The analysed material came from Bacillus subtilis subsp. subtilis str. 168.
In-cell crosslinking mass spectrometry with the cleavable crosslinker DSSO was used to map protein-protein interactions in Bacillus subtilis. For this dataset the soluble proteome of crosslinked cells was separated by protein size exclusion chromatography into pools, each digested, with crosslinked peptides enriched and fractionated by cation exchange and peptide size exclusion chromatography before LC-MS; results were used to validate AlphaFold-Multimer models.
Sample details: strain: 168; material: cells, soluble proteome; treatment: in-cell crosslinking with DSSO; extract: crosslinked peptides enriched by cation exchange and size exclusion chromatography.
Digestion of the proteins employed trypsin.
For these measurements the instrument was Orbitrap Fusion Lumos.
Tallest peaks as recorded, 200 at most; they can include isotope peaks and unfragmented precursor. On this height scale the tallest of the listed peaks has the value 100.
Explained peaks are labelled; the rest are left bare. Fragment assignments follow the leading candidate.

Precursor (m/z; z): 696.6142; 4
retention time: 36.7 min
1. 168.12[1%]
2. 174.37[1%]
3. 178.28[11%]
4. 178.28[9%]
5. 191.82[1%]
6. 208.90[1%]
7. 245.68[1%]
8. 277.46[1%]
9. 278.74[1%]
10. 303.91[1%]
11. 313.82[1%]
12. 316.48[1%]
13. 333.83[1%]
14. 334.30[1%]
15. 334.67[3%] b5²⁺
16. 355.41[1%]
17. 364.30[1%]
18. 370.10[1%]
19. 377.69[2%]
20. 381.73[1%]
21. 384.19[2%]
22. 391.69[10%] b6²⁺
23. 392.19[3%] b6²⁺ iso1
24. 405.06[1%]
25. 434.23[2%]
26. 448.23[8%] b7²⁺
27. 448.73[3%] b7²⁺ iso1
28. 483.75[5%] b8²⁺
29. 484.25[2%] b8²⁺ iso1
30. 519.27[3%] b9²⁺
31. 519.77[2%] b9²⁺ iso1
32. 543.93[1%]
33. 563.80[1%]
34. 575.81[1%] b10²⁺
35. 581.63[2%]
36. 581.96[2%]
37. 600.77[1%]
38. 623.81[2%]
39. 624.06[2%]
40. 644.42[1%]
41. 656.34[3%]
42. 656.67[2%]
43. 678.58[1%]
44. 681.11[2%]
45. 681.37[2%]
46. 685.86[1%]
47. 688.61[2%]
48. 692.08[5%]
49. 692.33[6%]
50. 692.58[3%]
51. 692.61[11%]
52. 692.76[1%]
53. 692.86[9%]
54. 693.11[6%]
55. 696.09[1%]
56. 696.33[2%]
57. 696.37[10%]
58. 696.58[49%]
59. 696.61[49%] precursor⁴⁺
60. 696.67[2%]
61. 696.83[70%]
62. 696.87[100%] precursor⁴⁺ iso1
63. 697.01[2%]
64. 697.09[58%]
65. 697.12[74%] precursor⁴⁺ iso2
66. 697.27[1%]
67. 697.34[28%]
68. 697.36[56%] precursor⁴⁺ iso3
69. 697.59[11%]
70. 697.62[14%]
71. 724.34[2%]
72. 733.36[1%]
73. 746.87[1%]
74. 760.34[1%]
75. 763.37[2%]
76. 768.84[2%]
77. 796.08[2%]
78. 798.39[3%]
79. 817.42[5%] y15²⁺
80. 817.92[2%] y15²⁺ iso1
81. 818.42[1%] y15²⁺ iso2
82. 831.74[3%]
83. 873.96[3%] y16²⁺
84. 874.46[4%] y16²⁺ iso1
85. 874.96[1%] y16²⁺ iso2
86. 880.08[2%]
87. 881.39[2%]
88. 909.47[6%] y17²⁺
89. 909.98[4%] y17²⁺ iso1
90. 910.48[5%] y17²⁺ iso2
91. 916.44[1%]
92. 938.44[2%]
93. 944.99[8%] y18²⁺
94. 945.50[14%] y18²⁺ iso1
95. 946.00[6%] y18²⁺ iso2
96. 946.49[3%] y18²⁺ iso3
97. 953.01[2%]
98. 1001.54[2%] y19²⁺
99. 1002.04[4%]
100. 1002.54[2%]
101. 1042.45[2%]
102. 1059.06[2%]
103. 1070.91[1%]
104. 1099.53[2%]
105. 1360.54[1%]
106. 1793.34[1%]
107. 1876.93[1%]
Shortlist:
* M(+15.99)RINHNIAALNTLNRLSSNNSASQK	90%
Formula: C113H195N41O39S
Calculated monoisotopic mass: 2782.4257 Da
Error: +0.7 ppm
Matched intensity: 48%
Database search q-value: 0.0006
Protein match: Flagellin (hag, P02968)
Protein positions: 1-25
Protein's organism: Bacillus subtilis
Observed mass: 2782.428 Da
Order not fixed by the main ion series: M1-H5, N11-K25